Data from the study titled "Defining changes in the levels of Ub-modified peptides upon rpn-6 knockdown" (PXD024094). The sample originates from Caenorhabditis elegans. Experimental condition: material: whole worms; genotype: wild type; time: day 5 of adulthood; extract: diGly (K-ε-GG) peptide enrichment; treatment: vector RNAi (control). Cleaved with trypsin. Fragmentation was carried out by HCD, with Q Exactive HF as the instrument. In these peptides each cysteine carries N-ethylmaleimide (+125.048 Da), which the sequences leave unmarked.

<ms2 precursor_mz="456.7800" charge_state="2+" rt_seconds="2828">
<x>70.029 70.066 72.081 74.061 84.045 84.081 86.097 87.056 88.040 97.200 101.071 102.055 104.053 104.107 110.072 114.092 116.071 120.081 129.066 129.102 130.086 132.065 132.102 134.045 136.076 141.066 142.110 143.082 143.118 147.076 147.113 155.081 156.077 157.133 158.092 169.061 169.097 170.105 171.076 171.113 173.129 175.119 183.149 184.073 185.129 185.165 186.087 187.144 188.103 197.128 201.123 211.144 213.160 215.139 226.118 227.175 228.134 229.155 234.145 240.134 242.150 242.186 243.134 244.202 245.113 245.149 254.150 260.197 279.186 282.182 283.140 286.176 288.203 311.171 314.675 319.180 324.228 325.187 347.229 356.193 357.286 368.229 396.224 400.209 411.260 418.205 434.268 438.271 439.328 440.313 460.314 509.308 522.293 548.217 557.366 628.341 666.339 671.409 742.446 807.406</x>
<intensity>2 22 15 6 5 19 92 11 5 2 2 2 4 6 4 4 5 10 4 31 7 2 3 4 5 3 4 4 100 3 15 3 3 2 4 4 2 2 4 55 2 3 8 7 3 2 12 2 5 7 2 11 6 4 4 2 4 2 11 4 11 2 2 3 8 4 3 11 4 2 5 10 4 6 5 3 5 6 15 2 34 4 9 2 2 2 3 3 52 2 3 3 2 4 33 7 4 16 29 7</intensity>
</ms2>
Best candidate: GLANPIISK [confident, 99%]
Error: +1.6 ppm
Explained intensity: 61%
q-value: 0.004
Organism: Caenorhabditis elegans
Precursor neutral mass: 911.545 Da
Cleavage: one end was not made by the enzyme
Ions assigned: 147.113 y1, 234.145 y2, 347.229 y3, 460.314 y4, 557.366 y5, 279.186 y5++, 671.409 y6, 742.446 y7, 171.113 b2, 242.150 b3, 356.193 b4, 129.102 y1-H2O, 130.086 y1-NH3, 143.118 a2, 157.133 internal LA-CO, 158.092 internal AN-CO, 173.129 internal IS-CO, 183.149 internal PI-CO, 185.129 internal LA, 186.087 internal AN, 201.123 internal IS, 211.144 internal PI, 227.175 internal II, 283.140 internal ANP, 324.228 internal PII, 325.187 internal NPI, 396.224 internal LANP, 411.260 internal PIIS, 438.271 internal NPII, 70.066 immonium P, 84.081 immonium K-NH3, 86.097 immonium L/I, 87.056 immonium N